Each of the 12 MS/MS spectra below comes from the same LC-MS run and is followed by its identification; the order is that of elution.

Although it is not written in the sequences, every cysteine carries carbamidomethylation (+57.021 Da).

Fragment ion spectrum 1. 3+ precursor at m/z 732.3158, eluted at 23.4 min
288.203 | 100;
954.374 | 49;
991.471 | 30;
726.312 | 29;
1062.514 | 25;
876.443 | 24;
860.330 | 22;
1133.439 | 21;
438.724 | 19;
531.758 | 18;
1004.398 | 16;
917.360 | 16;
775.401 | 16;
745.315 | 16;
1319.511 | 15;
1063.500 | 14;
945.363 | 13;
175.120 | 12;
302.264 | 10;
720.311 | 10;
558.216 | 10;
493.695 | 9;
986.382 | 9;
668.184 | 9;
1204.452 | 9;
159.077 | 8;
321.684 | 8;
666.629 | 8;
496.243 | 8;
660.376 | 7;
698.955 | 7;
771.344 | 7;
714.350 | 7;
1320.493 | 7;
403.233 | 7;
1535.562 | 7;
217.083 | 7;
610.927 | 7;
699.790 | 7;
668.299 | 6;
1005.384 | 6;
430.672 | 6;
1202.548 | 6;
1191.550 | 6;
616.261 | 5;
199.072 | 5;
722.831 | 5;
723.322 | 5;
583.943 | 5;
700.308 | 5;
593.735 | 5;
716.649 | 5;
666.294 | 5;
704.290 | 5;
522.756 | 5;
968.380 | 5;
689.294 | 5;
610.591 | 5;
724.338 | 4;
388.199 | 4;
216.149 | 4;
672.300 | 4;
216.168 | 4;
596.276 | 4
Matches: {"ERESGGEDGSEADTDEKDLR": "98%"}
Modified residues: none
Theoretical neutral mass: 2193.9258 Da
Matched intensity: 76%
Labelled peaks:
175.12 y1
288.20 y2
403.23 y3
660.38 y5
775.40 y6
388.20 y6²⁺
876.44 y7
438.72 y7²⁺
991.47 y8
496.24 y8²⁺
1062.51 y9
531.76 y9²⁺
1191.55 y10
596.28 y10²⁺
668.30 y12²⁺
616.26 b6
745.32 b7
860.33 b8
430.67 b8²⁺
917.36 b9
1004.40 b10
1133.44 b11
1204.45 b12
1319.51 b13
1535.56 b15
954.37 b18²⁺
321.68 y5-H2O²⁺
522.76 y9-H2O²⁺
986.38 b10-H2O
493.70 b10-H2O²⁺
558.22 b11-H2O²⁺
593.74 b12-H2O²⁺
945.36 b18-H2O²⁺
726.31 parent-H2O³⁺
199.07 internal-ES-H2O
217.08 internal-ES

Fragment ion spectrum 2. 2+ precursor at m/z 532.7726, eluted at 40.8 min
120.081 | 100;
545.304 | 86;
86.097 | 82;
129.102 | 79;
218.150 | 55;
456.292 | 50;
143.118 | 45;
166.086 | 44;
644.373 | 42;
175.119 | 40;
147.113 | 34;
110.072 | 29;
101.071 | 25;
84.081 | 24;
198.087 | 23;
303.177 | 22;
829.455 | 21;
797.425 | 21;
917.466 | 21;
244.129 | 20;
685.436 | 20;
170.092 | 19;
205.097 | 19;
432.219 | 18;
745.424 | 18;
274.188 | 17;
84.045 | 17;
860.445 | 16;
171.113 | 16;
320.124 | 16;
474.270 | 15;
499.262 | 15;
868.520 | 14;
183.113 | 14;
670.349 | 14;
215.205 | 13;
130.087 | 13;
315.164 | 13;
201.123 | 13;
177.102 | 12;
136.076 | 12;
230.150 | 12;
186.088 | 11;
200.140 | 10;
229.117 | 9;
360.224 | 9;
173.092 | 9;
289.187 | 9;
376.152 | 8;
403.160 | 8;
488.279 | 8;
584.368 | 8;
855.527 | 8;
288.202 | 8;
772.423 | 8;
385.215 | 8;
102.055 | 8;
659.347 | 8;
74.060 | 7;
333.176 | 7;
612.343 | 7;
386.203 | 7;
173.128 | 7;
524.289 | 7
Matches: {"FGDTVIEQR": "99%"}
Modified residues: none
Theoretical neutral mass: 1063.5298 Da
Matched intensity: 40%
Labelled peaks:
175.12 y1
303.18 y2
432.22 y3
545.30 y4
644.37 y5
745.42 y6
860.45 y7
917.47 y8
205.10 b2
320.12 b3
403.16 b4-H2O
177.10 a2
74.06 Imm-T
84.05 Imm-E-H2O
86.10 Imm-L/I
101.07 Imm-Q
102.06 Imm-E
120.08 Imm-F

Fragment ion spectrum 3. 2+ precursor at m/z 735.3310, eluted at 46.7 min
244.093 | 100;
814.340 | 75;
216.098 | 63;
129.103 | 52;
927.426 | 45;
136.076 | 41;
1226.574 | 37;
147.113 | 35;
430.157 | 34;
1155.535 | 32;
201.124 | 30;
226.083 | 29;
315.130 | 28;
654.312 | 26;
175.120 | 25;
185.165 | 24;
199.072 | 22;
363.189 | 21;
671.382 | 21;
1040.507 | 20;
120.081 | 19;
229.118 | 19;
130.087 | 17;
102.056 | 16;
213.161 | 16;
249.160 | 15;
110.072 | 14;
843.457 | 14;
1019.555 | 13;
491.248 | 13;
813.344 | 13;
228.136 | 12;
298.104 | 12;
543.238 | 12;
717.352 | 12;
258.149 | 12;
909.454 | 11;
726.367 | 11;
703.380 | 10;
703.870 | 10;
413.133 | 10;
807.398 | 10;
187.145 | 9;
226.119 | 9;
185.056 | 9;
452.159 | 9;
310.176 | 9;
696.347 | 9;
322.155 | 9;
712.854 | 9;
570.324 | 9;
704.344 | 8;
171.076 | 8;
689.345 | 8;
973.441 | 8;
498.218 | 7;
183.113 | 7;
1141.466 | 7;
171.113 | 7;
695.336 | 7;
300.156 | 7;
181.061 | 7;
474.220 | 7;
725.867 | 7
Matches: {"NEADLICYQSEK": "99%"}
Modified residues: only the fixed ones
Theoretical neutral mass: 1468.6504 Da
Matched intensity: 64%
Labelled peaks:
147.11 y1
363.19 y3
491.25 y4
654.31 y5
814.34 y6
927.43 y7
1040.51 y8
1155.54 y9
1226.57 y10
244.09 b2
315.13 b3
430.16 b4
543.24 b5
129.10 y1-H2O
130.09 y1-NH3
474.22 y4-NH3
226.08 b2-H2O
298.10 b3-NH3
413.13 b4-NH3
216.10 a2
201.12 internal-DL-CO
229.12 internal-DL
300.16 internal-ADL
452.16 internal-CYQ
102.06 Imm-E
136.08 Imm-Y

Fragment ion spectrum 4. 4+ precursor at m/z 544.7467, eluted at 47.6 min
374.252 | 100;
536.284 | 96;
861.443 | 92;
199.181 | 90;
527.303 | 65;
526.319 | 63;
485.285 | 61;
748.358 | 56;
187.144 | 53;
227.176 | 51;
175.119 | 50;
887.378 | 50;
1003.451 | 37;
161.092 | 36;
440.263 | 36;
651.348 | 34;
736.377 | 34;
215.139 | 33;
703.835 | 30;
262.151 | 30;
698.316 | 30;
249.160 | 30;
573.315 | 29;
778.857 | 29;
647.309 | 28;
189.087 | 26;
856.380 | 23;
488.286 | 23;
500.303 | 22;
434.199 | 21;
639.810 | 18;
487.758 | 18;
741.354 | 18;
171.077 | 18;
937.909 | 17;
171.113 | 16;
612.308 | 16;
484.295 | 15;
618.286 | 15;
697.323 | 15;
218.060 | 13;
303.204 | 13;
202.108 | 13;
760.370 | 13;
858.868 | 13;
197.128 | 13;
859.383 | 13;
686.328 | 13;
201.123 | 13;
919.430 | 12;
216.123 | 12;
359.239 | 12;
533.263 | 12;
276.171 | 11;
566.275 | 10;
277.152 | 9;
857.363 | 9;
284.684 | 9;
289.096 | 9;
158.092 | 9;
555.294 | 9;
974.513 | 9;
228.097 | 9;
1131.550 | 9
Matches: {"ITSTGCYDFKFDEGDHGVK": "99%"}
Modified residues: only the fixed ones
Theoretical neutral mass: 2174.9579 Da
Matched intensity: 23%
Labelled peaks:
303.20 y3
440.26 y4
555.29 y5
612.31 y6
741.35 y7
856.38 y8
1003.45 y9
1131.55 y10
566.28 y10²⁺
639.81 y11²⁺
697.32 y12²⁺
778.86 y13²⁺
858.87 y14²⁺
887.38 y15²⁺
937.91 y16²⁺
215.14 b2
197.13 b2-H2O
187.14 a2
Probable co-eluting peptide: LILTNVGDSR, charge 2, m/z 544.31; its peaks: y1 175.12, b2 227.18, y2 262.15, y4 434.20, y6 647.31, y7 748.36, y8 861.44

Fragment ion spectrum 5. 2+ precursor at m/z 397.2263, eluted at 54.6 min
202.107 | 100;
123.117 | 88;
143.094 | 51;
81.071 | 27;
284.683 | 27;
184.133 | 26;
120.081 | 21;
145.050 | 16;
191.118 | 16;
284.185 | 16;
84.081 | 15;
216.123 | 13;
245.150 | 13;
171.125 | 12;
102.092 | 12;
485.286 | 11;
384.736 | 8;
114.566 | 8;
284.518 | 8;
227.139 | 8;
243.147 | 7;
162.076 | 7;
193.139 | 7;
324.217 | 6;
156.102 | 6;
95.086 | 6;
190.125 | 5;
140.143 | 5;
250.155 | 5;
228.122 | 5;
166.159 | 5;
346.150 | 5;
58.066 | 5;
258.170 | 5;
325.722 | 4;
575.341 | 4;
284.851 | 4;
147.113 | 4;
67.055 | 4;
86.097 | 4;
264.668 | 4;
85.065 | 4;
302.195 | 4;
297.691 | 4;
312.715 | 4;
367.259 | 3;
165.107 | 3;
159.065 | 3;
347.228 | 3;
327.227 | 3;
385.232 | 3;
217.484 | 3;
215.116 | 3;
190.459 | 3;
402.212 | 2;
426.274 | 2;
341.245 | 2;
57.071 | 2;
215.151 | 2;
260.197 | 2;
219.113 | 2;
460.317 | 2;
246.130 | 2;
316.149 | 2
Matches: {"AFDISLK": "90%"}
Modified residues: none
Theoretical neutral mass: 792.4382 Da
Matched intensity: 11%
Labelled peaks:
147.11 y1
260.20 y2
347.23 y3
460.32 y4
575.34 y5
219.11 b2
191.12 a2
84.08 Imm-K-NH3
86.10 Imm-L/I
120.08 Imm-F

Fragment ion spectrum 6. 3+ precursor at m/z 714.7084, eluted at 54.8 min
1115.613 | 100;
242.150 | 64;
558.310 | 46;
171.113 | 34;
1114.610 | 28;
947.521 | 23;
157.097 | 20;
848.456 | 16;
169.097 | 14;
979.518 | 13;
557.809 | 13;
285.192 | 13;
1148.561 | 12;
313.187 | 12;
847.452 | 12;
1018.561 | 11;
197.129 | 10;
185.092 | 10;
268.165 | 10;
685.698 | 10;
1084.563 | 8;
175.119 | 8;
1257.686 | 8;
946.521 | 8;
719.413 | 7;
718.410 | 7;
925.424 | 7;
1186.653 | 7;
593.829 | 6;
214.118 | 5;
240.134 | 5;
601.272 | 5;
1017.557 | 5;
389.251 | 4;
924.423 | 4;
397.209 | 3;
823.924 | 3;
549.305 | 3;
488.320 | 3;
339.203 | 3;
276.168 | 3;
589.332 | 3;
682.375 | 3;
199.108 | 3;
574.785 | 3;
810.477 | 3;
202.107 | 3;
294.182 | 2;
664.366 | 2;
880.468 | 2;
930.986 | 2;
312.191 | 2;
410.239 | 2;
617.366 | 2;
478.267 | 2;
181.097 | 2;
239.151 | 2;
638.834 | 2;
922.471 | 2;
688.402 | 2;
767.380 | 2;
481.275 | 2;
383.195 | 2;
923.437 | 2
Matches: {"SPPTLLEQKPESM[Oxidation]VAETLR": "99%"}
Modified residues: oxidation on M13
Theoretical neutral mass: 2141.1038 Da
Matched intensity: 24%
Labelled peaks:
175.12 y1
389.25 y3
589.33 y5
688.40 y6
922.47 y8
1148.56 y10
574.79 y10²⁺
638.83 y11²⁺
767.38 y13²⁺
823.92 y14²⁺
880.47 y15²⁺
930.99 y16²⁺
979.52 y17²⁺
685.70 y18³⁺
185.09 b2
383.20 b4
1084.56 y10-CH4SO
947.52 y17-CH4SO²⁺
478.27 b5-H2O
848.46 b8-H2O
157.10 a2

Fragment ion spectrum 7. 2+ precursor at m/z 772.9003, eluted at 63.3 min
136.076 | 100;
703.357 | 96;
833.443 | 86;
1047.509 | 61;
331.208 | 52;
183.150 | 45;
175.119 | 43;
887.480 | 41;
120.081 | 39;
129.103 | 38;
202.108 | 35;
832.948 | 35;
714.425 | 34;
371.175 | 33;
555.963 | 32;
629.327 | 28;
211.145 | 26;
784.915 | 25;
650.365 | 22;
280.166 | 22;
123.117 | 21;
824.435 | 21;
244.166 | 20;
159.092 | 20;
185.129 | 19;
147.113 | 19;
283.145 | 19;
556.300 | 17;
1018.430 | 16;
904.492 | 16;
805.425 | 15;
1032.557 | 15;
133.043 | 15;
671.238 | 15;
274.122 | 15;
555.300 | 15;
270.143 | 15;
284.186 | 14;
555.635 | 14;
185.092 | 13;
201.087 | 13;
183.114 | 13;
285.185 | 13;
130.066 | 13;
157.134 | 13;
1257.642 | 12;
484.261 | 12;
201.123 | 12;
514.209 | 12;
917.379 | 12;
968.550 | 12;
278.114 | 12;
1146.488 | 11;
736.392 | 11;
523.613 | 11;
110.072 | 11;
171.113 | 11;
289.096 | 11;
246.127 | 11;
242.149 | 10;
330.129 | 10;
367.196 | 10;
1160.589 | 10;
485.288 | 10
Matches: {"ISSPICIAPTAMQR": "99%"}
Modified residues: only the fixed ones
Theoretical neutral mass: 1543.7851 Da
Matched intensity: 29%
Labelled peaks:
175.12 y1
703.36 y6
887.48 y8
1047.51 y9
1160.59 y10
1257.64 y11
629.33 y11²⁺
201.12 b2
183.11 b2-H2O
270.14 b3-H2O
367.20 b4-H2O
824.44 b8-H2O
371.18 internal-PIC
484.26 internal-PICI
555.30 internal-PICIA
133.04 Imm-C(cam)

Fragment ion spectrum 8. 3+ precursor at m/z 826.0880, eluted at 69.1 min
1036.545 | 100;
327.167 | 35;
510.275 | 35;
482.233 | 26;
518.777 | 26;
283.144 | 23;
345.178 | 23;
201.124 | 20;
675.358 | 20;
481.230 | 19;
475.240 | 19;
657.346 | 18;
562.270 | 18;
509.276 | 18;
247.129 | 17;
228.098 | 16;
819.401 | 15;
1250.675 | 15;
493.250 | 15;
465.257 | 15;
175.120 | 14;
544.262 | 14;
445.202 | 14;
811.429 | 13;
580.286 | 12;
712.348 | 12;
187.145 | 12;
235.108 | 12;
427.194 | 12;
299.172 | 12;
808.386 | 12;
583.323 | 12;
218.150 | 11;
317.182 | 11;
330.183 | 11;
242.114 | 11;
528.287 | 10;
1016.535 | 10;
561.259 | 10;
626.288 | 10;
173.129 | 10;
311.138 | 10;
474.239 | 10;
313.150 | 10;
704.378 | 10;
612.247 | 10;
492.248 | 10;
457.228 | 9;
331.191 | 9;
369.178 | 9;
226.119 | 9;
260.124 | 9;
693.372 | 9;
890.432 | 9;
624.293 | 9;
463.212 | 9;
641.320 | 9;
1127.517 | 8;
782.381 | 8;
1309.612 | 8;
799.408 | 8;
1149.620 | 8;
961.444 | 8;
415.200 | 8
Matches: {"TGTANPVWNEGVTIPQVEHLDAK": "99%"}
Modified residues: none
Theoretical neutral mass: 2475.2394 Da
Matched intensity: 34%
Labelled peaks:
218.15 y2
583.32 y5
712.35 y6
811.43 y7
1036.55 y9
518.78 y9²⁺
1149.62 y10
1250.68 y11
1016.54 y18²⁺
260.12 b3
445.20 b5
641.32 b7
1127.52 b11
201.12 y2-NH3
242.11 b3-H2O
313.15 b4-H2O
427.19 b5-H2O
624.29 b7-NH3
1309.61 b13-H2O

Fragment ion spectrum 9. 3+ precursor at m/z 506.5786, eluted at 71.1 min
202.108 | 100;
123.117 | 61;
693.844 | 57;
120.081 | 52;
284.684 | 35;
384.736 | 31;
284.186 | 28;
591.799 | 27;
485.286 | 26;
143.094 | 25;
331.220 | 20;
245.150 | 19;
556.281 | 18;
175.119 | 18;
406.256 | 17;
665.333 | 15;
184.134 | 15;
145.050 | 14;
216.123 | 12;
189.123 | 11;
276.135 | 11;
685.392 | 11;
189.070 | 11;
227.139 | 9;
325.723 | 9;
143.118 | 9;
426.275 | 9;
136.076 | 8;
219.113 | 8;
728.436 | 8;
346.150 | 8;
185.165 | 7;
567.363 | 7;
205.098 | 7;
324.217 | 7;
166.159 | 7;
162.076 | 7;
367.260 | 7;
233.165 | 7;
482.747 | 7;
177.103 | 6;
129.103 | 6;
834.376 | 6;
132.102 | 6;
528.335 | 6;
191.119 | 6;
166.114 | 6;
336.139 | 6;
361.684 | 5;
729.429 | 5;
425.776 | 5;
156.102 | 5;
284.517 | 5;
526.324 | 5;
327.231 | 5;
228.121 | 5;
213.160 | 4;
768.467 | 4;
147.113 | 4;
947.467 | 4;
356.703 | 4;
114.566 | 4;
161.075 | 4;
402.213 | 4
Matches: {"MGFAFIEFEDRR": "99%"}
Modified residues: none
Theoretical neutral mass: 1516.7133 Da
Matched intensity: 30%
Labelled peaks:
175.12 y1
331.22 y2
166.11 y2²⁺
361.68 y5²⁺
482.75 y7²⁺
556.28 y8²⁺
591.80 y9²⁺
665.33 y10²⁺
693.84 y11²⁺
189.07 b2
336.14 b3
834.38 y6-NH3
947.47 y7-NH3
161.08 a2
276.14 internal-GFA
120.08 Imm-F

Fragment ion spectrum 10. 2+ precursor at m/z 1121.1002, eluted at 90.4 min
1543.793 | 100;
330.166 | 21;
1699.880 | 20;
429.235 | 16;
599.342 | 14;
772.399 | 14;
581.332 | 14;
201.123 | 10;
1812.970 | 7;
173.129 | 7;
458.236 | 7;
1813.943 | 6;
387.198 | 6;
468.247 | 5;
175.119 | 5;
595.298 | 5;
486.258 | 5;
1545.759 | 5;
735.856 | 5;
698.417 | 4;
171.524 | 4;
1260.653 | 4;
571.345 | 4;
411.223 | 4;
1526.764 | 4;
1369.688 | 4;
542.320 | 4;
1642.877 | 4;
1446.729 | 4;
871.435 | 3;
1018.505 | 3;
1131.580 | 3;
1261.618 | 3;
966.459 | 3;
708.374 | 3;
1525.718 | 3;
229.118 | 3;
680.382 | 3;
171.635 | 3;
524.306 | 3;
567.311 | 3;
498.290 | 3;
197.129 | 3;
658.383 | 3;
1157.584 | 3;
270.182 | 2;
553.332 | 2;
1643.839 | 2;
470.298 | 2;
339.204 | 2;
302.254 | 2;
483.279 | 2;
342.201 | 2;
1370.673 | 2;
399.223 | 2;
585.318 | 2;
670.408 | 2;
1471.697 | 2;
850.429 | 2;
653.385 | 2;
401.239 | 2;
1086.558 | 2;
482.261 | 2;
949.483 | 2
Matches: {"SIEVLGVPSVELFYLHAPDR": "99%"}
Modified residues: none
Theoretical neutral mass: 2240.1841 Da
Matched intensity: 76%
Labelled peaks:
175.12 y1
387.20 y3
458.24 y4
595.30 y5
708.37 y6
871.44 y7
1018.51 y8
1131.58 y9
1260.65 y10
1446.73 y12
1543.79 y13
772.40 y13²⁺
1642.88 y14
1699.88 y15
1812.97 y16
201.12 b2
330.17 b3
429.24 b4
542.32 b5
599.34 b6
698.42 b7
1526.76 y13-NH3
411.22 b4-H2O
524.31 b5-H2O
581.33 b6-H2O
173.13 a2
401.24 a4
571.35 a6
197.13 internal-VP
229.12 internal-EV
270.18 internal-VLG
342.20 internal-IEV
399.22 internal-EVLG

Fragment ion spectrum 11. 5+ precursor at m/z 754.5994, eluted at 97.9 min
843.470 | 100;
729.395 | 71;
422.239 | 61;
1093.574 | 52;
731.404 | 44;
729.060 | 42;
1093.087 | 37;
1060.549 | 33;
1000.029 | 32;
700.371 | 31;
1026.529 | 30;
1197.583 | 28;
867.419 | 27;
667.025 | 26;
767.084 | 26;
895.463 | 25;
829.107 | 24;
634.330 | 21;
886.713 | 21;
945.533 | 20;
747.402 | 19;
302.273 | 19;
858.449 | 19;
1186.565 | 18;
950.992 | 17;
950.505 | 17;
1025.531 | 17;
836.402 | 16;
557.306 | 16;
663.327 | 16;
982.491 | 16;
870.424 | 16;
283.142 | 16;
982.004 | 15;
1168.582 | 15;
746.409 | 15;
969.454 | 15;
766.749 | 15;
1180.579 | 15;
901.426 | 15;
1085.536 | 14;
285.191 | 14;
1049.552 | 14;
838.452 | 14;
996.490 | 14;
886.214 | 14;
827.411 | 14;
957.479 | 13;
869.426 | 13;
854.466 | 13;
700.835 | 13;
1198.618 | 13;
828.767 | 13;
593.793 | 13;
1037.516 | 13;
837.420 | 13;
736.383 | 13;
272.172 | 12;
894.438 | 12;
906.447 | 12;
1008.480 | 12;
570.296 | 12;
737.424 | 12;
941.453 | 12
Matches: {"DILTQQKEETVDALSVVARPVEGMVDTLDELKAR": "90%"}
Modified residues: none
Theoretical neutral mass: 3767.9615 Da
Matched intensity: 40%
Labelled peaks:
731.40 y6
945.53 y8
1060.55 y9
950.51 y17²⁺
1000.03 y18²⁺
667.03 y18³⁺
1049.55 y19²⁺
1093.09 y20²⁺
729.06 y20³⁺
766.75 y21³⁺
828.77 y23³⁺
895.46 y25³⁺
1085.54 b9
1186.57 b10
593.79 b10²⁺
700.84 b12²⁺
906.45 y16-NH3²⁺
1168.58 b10-H2O
634.33 b11-H2O²⁺
827.41 b15-H2O²⁺
729.40 y20³⁺ isotope
767.08 y21³⁺ isotope
829.11 y23³⁺ isotope

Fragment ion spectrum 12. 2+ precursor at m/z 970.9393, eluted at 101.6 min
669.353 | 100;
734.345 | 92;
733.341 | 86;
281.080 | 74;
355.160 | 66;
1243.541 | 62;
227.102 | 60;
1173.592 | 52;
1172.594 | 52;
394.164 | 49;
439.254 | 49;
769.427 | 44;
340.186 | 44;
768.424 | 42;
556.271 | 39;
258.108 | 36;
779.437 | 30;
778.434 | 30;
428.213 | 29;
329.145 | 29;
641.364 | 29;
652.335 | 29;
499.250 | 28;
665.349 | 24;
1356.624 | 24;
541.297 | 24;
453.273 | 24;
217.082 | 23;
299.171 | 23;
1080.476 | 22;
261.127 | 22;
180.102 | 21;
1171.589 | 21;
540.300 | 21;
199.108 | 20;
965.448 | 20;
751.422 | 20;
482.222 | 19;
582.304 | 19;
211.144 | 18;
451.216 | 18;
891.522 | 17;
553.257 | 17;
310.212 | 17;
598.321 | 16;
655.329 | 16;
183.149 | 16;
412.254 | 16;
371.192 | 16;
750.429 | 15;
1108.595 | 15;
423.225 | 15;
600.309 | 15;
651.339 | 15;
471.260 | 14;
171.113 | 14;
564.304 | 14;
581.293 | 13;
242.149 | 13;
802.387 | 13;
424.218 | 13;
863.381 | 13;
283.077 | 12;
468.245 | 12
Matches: {"ETPEQIYDYFDFFAR": "90%"}
Modified residues: none
Theoretical neutral mass: 1939.8628 Da
Matched intensity: 8%
Labelled peaks:
802.39 y6
965.45 y7
1080.48 y8
1243.54 y9
1356.62 y10

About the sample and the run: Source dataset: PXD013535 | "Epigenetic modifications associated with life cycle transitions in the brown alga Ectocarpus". Sampled organism(s): Ectocarpus siliculosus. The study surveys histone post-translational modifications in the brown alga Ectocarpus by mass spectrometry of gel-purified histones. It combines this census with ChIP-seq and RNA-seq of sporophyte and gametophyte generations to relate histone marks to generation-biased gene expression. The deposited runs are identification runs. Experimental condition: strain: Ec32; material: histones from isolated nuclei; extract: acid-extracted histones, SDS-PAGE gel band, protease digest. Enzyme: trypsin. Instrument = Q Exactive HF-X; fragmentation = HCD.